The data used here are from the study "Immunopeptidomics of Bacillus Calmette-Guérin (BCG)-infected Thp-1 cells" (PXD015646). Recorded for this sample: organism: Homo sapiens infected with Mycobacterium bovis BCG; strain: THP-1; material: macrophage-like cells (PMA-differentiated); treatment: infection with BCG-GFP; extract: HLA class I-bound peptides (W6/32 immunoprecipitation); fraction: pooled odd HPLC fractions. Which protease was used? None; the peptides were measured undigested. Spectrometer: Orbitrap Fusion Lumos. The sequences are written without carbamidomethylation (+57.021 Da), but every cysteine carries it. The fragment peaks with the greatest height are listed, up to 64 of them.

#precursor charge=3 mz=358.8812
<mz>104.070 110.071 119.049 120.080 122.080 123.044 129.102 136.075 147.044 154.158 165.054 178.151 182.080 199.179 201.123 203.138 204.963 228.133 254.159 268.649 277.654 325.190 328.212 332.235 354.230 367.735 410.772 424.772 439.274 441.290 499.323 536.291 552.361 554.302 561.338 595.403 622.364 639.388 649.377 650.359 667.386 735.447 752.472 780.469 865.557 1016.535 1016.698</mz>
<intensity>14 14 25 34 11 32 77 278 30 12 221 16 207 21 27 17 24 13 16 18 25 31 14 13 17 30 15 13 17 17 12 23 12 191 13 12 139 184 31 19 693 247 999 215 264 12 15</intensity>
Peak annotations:
ion	m/z
imm. Y	136.075
y1	182.080
b6-H2O++	325.190
internal PRGK	439.274
b5	552.361
internal PRGKD	554.302
b6-H2O	649.377
b6-NH3	650.359
b6	667.386
b7	780.469
Top candidate: LPRGKDLIY
Est. probability: 0.95
Bond coverage: 4 of 8
Source protein: F-box/LRR-repeat protein 5 (FBXL5, Q9UKA1)
Position in protein: 578-586
Stretches of unproven order: L1-K5